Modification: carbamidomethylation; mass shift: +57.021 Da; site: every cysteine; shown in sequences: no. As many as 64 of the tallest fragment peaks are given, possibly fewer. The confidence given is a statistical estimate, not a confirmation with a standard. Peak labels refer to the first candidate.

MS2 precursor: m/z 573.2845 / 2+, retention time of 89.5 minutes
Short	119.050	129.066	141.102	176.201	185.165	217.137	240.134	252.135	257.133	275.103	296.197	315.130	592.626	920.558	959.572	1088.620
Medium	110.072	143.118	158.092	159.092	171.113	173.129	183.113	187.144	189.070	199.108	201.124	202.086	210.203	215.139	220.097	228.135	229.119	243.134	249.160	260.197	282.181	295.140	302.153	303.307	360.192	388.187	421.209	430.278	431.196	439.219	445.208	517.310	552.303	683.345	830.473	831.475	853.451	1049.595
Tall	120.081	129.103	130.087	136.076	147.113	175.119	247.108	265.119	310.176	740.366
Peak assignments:
- y1, 147.113
- y2, 310.176
- y3, 439.219
- y4, 552.303
- y5, 683.345
- y6, 740.366
- y7, 853.451
- y1-H2O, 129.103
- y1-NH3, 130.087
- y3-H2O, 421.209
- b2-H2O, 275.103
- b3-H2O, 388.187
- b4-H2O, 445.208
- a2, 265.119
- int(LGM), 302.153
- int(GMLE), 431.196
- immonium Y, 136.076
Candidate peptides:
1. EYLGMLEYK - secure
PTMs: none; Molecular formula: C53H80N10O16S; Precursor error: +6.1 ppm; Intensity explained: 49%; Backbone bonds with an ion: 7 of 8; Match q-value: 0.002; Protein: Unconventional myosin-Va (Myo5c, E9Q1F5); Location: 1359-1367; Taxon: Mus musculus; Observed mass: 1144.554 Da; Residues whose order the peaks leave open: E1-Y2

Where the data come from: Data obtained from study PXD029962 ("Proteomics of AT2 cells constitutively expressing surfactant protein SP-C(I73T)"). Organism: Mus musculus. Protein cleavage by trypsin. How were the spectra acquired? On Q Exactive HF, using HCD.